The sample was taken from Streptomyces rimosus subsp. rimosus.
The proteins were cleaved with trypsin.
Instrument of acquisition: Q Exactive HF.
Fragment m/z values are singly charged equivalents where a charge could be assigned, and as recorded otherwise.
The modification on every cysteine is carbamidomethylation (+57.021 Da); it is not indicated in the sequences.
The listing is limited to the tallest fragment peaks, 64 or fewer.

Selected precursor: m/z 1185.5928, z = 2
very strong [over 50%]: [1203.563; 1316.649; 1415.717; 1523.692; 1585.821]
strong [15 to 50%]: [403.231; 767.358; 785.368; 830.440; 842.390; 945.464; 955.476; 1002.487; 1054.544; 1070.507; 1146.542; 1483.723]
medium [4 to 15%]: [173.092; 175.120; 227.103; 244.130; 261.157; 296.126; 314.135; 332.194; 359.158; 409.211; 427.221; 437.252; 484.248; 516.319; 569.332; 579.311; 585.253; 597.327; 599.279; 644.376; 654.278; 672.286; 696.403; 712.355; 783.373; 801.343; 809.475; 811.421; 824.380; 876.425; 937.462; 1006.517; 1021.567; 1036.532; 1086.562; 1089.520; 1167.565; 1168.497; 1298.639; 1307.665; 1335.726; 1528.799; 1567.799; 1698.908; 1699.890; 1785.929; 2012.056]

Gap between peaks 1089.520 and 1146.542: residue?
Observed difference: 57.022. Matching residue: glycine (G). Residue mass: 57.021.

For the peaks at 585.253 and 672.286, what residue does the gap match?
That is a gap of 87.033, so it matches serine (S) (residue mass 87.032).

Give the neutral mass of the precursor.
2369.171 Da, from (m/z − 1.00728) × 2.

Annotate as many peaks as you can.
{"b2": 173.092, "PE internal": 227.103, "b3": 244.130, "y2": 261.157, "PES-H2O internal": 296.126, "PES internal": 314.135, "y3": 332.194, "b4": 359.158, "y4": 403.231, "PESL internal": 427.221, "y5": 516.319, "b6": 585.253, "PESLGI internal": 597.327, "y6": 644.376, "b7-H2O": 654.278, "b7": 672.286, "b8-H2O": 767.358, "b8": 785.368, "b9-H2O": 824.380, "y8": 830.440, "b9": 842.390, "b10-H2O": 937.462, "y9": 945.464, "b10": 955.476, "y10": 1002.487, "y21++": 1006.517, "b11-H2O": 1036.532, "b11": 1054.544, "y11": 1089.520, "y12": 1146.542, "y13": 1203.563, "y14-H2O": 1298.639, "y14": 1316.649, "y15": 1415.717, "y16": 1528.799, "y17-H2O": 1567.799, "y17": 1585.821, "y18": 1698.908, "y19": 1785.929}

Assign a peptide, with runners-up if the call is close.
TAADPESLGIVIGGSGN[Deamidated]GEQIAANK
Probability: 99%
Other possibilities: nothing close